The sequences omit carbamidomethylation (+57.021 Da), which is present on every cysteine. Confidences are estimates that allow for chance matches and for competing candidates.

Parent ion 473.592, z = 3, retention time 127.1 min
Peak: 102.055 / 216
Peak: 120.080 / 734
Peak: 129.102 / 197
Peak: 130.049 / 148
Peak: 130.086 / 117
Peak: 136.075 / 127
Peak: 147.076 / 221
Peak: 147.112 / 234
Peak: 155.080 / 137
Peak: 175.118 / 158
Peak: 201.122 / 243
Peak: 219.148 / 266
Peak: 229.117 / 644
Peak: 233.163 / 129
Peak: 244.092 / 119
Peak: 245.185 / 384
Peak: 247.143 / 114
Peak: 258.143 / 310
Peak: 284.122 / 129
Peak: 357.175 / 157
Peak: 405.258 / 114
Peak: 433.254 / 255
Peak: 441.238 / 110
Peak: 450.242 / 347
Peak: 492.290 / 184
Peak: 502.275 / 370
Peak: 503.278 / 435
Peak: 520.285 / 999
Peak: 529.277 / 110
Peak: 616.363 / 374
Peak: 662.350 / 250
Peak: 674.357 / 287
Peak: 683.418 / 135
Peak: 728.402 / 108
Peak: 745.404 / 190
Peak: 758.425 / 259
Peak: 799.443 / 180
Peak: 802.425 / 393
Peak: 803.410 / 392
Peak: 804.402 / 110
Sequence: RYLSPGELDQIK
Confidence: 0.99
PTMs: none; Chemical formula: C63H103N17O20; Calculated monoisotopic mass: 1417.7565 Da; Share of listed intensity explained: 61%; Bonds covered: 7 of 11; Termini: one end was not made by the enzyme
Matched peaks: 147.11 is y1; 503.28 is y4; 616.36 is y5; 745.40 is y6; 802.43 is y7; 450.24 is y8 2+; 433.25 is b3; 520.29 is b4; 674.36 is b6; 129.10 is y1-H2O; 130.09 is y1-NH3; 441.24 is y8-H2O 2+; 502.28 is b4-H2O; 405.26 is a3; 492.29 is a4; 155.08 is int(PG); 201.12 is int(LS); 229.12 is int(LD); 244.09 is int(DQ); 284.12 is int(PGE); 357.18 is int(LDQ); 102.06 is imm(E); 136.08 is imm(Y)

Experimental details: The digest was prepared with trypsin. Instrument = Q Exactive; fragmentation = HCD.